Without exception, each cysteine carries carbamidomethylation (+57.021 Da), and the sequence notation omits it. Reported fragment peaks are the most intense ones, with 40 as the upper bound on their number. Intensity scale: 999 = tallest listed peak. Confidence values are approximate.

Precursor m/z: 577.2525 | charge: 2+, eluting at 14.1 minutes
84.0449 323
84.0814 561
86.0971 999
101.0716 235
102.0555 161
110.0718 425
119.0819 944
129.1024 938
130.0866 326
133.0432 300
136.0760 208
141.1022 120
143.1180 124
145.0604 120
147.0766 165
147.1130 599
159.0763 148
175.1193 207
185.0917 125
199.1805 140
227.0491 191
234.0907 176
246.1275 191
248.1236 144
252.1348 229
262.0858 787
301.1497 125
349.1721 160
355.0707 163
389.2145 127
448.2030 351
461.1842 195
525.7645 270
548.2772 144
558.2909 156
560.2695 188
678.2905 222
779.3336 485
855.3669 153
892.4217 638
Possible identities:
1. TCLTCEQNK: 99%
Mods: only the fixed ones
Formula: C44H76N14O18S2
Theoretical neutral mass: 1152.4903 Da
Precursor neutral mass: 1152.490 Da
Fragment assignments: 84.0449 immonium E-H2O; 84.0814 immonium K-NH3; 86.0971 immonium L/I; 101.0716 immonium Q; 102.0555 immonium E; 129.1024 y1-H2O+; 130.0866 y1-NH3+; 133.0432 immonium C(cam); 147.1130 y1+; 234.0907 a2+; 262.0858 b2+; 389.2145 y3+; 678.2905 y5+; 779.3336 y6+; 892.4217 y7+

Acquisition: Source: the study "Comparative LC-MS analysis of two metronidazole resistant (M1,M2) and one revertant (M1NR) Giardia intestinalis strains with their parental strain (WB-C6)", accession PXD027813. Species of origin: Giardia lamblia ATCC 50803. enzyme=trypsin. Fragmentation by HCD; spectra measured on Q Exactive Plus.